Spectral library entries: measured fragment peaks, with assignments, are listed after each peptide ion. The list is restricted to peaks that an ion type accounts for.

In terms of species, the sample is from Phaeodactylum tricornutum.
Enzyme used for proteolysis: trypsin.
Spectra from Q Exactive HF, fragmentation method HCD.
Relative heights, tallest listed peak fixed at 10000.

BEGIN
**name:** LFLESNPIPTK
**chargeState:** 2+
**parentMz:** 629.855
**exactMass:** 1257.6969
      M/Z Intensity       ion
  102.055       891     Imm-E
  120.081     10000     Imm-F
  129.103      2791    y1-H2O
  130.087      1297    y1-NH3
  147.113      2409        y1
  233.165      5613        a2
  248.160       947        y2
  261.159      3182        b2
  299.136       425 internal-SNP
  327.204       355    y3-H2O
  345.215      5991        y3
  555.351       750        y5
  756.420       736        y7
  885.467       997        y8
  998.549      1127        y9
END
Confidence: secure, 99%